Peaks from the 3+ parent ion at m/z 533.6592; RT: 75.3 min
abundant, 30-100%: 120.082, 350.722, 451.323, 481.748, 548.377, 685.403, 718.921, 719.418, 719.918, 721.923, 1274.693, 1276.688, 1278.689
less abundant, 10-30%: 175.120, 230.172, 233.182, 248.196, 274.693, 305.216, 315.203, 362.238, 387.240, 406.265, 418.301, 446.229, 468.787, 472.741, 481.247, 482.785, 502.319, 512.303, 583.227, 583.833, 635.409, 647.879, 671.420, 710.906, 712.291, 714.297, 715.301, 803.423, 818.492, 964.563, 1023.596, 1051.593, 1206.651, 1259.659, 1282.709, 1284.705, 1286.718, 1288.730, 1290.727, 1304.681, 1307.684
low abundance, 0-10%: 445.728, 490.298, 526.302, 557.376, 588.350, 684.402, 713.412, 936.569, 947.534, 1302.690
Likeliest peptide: [TMTpro]-IRNFESPK[TMTpro] - fairly confident, 95%
Modified residues: a TMTpro tag on the N-terminus and a TMTpro tag on K8
Calculated mass: 1597.9437 Da
Precursor error: +7.5 ppm
Share of listed intensity explained: 23%
Cleavages seen: 4 of 7
Protein: Glucose 1,6-bisphosphate synthase (Pgm2l1, Q8CAA7)
Residues: 506-513
Ion assignments:
120.082: Imm-F
274.693: y2 2+
305.216: whole tag
418.301: b1
451.323: y1
482.785: b5 2+
526.302: b6 2+
548.377: y2
557.376: b2-NH3
635.409: y3
671.420: b3-NH3
818.492: b4-NH3
936.569: a5
947.534: b5-NH3
964.563: b5
1023.596: a6
1051.593: b6

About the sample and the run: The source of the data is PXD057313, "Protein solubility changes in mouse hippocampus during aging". Organism of origin: Mus musculus. The sample: run type: fraction series; material: hippocampus; fraction: 8. The protease here was trypsin. Mass spectrometer Orbitrap Exploris 480, fragmentation HCD.